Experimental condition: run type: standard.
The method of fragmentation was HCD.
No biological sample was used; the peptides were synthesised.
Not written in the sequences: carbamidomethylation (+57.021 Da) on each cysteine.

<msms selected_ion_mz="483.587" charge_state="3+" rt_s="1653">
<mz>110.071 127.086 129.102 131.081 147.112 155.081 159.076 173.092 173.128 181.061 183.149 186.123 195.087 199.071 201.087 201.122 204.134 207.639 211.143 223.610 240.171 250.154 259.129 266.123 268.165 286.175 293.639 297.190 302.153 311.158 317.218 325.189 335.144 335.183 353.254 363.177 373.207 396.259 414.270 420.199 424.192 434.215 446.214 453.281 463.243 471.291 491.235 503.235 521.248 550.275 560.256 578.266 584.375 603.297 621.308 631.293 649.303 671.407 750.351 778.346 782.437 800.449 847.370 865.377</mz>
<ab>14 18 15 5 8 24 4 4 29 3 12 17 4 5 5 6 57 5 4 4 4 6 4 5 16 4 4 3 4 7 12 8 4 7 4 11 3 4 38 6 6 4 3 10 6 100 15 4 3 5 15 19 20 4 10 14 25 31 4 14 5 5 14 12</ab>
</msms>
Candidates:
* GPAHGASAESLGPLGK [secure]
Modified residues: none; Theoretical neutral mass: 1447.7419 Da; Intensity explained: 88%; Bonds covered: 13 of 15; Residues whose order the peaks leave open: G1-P2, A3-H4
Assigned peaks: 110.071 -> immonium H, 127.086 -> a_2, 129.102 -> y_1-H2O, 131.081 -> int(AS-CO), 147.112 -> y_1, 155.081 -> b_2, 159.076 -> int(AS), 173.092 -> int(AE-CO), 173.128 -> int(SL-CO), 183.149 -> int(PL-CO), 186.123 -> y_2-H2O, 195.087 -> int(HG), 201.087 -> int(AE), 201.122 -> int(SL), 204.134 -> y_2, 207.639 -> y_4++, 211.143 -> int(PL), 266.123 -> int(AHG), 268.165 -> int(LGP), 317.218 -> y_3, 335.183 -> a_4, 363.177 -> b_4, 396.259 -> y_4-H2O, 414.270 -> y_4, 420.199 -> b_5, 424.192 -> b_10-H2O++, 434.215 -> int(PAHGA), 463.243 -> a_6, 471.291 -> y_5, 491.235 -> b_6, 521.248 -> int(PAHGAS), 550.275 -> a_7, 560.256 -> b_7-H2O, 578.266 -> b_7, 584.375 -> y_6, 621.308 -> a_8, 631.293 -> b_8-H2O, 649.303 -> b_8, 671.407 -> y_7, 750.351 -> a_9, 778.346 -> b_9, 782.437 -> y_8-H2O, 800.449 -> y_8, 847.370 -> b_10-H2O, 865.377 -> b_10